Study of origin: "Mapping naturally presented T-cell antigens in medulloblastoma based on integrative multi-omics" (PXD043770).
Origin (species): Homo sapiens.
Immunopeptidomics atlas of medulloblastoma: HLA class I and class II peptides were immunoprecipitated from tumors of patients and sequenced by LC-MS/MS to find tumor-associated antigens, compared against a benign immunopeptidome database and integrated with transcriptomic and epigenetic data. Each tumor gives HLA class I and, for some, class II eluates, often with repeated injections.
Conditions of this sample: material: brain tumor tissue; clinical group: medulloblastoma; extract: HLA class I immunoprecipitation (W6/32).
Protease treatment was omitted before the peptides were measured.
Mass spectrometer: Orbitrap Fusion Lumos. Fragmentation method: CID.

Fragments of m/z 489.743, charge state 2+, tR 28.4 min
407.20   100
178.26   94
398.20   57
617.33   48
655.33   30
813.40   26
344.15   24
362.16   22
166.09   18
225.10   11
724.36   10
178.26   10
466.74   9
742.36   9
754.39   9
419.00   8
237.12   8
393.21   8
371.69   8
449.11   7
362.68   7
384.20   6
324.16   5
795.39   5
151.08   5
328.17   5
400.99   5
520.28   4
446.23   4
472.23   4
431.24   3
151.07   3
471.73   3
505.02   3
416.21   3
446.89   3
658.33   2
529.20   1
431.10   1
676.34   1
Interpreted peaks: y1 (166.09) | y2 (237.12) | y3 (324.16) | y5 (520.28) | y6 (617.33) | y7 (754.39) | y8^2+ (446.23) | b2 (225.10) | b3 (362.16) | b6 (655.33) | b6^2+ (328.17) | b7 (742.36) | b7^2+ (371.69) | b8 (813.40) | b8^2+ (407.20) | b3-18 (344.15) | b7-18 (724.36) | b7-18^2+ (362.68) | b8-18 (795.39) | b8-18^2+ (398.20) | internal-HPPV (431.24)
Rank 1: SHHPPVSAF
Estimated probability: 0.99
Theoretical neutral mass: 977.4719 Da; Explained intensity: 70%; Cleavages seen: 7 of 8; Source protein: Oxysterol-binding protein-related protein 5 (OSBPL5, Q9H0X9); Residues: 477-485; Measured neutral mass: 977.471 Da; Order taken from the database: P5-V6